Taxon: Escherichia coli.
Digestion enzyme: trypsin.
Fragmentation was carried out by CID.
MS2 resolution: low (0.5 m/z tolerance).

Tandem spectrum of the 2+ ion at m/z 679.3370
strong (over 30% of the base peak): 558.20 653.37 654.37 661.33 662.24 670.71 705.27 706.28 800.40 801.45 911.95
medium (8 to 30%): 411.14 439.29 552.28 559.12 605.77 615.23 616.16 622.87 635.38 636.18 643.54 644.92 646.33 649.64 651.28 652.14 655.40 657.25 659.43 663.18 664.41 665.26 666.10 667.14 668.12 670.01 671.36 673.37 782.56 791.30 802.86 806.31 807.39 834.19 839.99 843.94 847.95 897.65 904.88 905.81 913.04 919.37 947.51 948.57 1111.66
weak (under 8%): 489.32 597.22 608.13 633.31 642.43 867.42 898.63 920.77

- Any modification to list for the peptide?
  No, nothing to report.

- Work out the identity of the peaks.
  - 411.14: y(3)+
- 558.20: y(4)+
- 705.27: y(5)+
- 806.31: y(6)+
- 919.37: y(7)+
- 439.29: b(4)+
- 552.28: b(5)+
- 653.37: b(6)+
- 800.40: b(7)+
- 947.51: b(8)+
- 635.38: b(6)-H2O+
- 670.71: precursor-H2O++
- 559.12: y(4)+ M+1
- 654.37: b(6)+ M+1
- 706.28: y(5)+ M+1
- 948.57: b(8)+ M+1

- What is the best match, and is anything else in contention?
  IVPELTFFYDN, probability 99%

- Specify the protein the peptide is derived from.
  Ribosome-binding factor A (rbfA, P0A7G4), residues 91 to 101.

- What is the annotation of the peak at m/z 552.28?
  The peak at m/z 552.28 comes from b(5)+, that is, the first 5 residues (IVPEL), charge 1+.